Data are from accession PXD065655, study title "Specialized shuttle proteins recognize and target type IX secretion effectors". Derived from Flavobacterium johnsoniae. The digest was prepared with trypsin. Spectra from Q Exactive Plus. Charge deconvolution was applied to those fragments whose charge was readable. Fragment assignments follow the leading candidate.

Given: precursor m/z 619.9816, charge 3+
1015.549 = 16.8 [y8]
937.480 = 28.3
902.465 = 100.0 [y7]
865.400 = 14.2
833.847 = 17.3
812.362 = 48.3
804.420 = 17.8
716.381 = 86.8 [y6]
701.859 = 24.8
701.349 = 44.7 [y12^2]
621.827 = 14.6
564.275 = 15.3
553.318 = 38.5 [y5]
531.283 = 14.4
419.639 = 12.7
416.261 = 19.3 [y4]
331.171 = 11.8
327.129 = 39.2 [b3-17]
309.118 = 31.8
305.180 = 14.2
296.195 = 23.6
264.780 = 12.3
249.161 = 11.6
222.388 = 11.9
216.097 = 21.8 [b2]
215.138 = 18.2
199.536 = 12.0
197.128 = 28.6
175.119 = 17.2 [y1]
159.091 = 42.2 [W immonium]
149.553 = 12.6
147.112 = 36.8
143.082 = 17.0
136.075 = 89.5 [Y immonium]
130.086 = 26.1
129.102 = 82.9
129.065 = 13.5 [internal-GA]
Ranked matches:
#1 QSQLGSNQIWYHLGAR (0.99)
Modifications: none
Precursor error: -2.8 ppm
Share of listed intensity explained: 49%
Bonds covered: 8 of 15
From protein: TonB-dependent receptor, plug (Fjoh_0118, A5FNS1)
Location: 512-527
Neutral mass: 1856.923 Da
Order not fixed by the main ion series: Q1-S2, Q3-L4, G5-Q8, L13-A15